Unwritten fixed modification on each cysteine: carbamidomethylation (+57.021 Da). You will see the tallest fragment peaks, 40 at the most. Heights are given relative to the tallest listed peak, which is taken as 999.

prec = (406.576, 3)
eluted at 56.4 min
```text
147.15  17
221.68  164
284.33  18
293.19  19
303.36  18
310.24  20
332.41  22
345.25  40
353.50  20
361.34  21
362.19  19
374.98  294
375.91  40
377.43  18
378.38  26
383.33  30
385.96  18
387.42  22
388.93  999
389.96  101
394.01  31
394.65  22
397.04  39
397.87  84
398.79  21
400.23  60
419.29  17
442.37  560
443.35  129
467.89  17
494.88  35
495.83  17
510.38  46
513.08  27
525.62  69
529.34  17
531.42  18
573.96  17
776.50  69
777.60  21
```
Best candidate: APLHFPIPAVR
Chance of being right: 99%
Mods: none | Calculated mass: 1216.7081 Da | Explained intensity: 66% | Bonds covered: 5 of 10 | Protein: Autophagy-related protein 2 homolog B (Atg2b, Q80XK6) | Taxon: Mus musculus | Precursor neutral mass: 1216.706 Da
Peak identities:
388.93: b7^2
442.37: y4
221.68: y4^2
443.35: y4 M+1
525.62: y9^2
776.50: b7
400.23: y7^2
345.25: y3
332.41: b6^2
777.60: b7 M+1

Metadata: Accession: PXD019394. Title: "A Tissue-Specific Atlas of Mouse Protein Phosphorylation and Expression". The sample was prepared from Mus musculus. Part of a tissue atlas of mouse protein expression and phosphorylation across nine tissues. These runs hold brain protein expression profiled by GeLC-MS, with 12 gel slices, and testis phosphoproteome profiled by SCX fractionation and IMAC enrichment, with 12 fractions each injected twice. Sample details: run type: fraction series; material: brain; extract: whole proteome, in-gel tryptic digest; fraction: 2. The protease used was trypsin. Spectra were acquired by CID fragmentation; the instrument was LTQ Orbitrap. Fragment m/z values are accurate only to about 0.5.